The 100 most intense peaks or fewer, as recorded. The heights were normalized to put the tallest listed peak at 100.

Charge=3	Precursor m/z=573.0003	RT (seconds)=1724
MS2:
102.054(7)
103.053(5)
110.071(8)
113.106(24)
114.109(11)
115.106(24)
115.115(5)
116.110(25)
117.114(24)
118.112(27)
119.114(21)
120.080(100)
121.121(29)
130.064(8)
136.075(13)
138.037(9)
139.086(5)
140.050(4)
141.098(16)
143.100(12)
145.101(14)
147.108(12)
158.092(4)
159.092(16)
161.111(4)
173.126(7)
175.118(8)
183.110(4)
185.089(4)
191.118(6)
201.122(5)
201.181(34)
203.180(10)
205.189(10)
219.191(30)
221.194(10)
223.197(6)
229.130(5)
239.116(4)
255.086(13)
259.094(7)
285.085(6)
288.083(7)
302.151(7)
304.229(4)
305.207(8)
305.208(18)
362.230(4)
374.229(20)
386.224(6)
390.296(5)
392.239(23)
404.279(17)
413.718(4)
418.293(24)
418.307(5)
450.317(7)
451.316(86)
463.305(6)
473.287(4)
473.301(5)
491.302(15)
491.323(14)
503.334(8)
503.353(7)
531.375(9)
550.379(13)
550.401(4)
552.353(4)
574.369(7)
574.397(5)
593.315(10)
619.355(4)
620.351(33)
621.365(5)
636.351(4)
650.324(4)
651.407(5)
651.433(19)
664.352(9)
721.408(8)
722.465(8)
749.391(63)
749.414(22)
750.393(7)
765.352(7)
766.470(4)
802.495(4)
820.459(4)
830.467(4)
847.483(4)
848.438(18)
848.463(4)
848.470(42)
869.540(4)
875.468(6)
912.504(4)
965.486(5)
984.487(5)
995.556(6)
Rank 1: (itraq8)-SVEEVFATVK(itraq8)
Probability: 99%
PTMs: an iTRAQ 8-plex tag on the N-terminus and an iTRAQ 8-plex tag on K10 | Molecular formula: C64[13C]14H129N17[15N]2O23 | Monoisotopic mass: 1715.9919 Da | Error: -7.5 ppm | Share of listed intensity explained: 41% | Cleavages seen: 9 of 9 | Source protein: UMP-CMP kinase (Ahy_A02g010016, A0A445EIY6) | Position in protein: 197-206 | Neutral mass: 1715.979 Da | Residues whose order the peaks leave open: none
Matched peaks: y1 +K(itraq8) 451.316 | y2 +V 550.379 | y3 +T 651.433 | y4 +A 722.465 | y5 +F 869.540 | b1 +(itraq8)-S 392.239 | b2 +V 491.302 | b3 +E 620.351 | b4 +E 749.391 | b5 +V 848.470 | b2-H2O 473.301 | b5-H2O 830.467 | immonium E 102.054 | tag reporter 113.106 | tag reporter 114.109 | tag reporter 115.106 | tag reporter 115.115 | tag reporter 116.110 | tag reporter 117.114 | tag reporter 118.112 | tag reporter 119.114 | tag reporter 121.121 | b4 iso1 750.393

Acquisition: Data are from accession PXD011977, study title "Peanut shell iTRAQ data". Sample organism: Arachis hypogaea. The sample: run type: fraction series; material: shell; extract: high-pH reversed-phase peptide fraction; itraq channels: mixed treatment conditions. The proteins were cleaved with trypsin. Data acquired on TripleTOF 5600.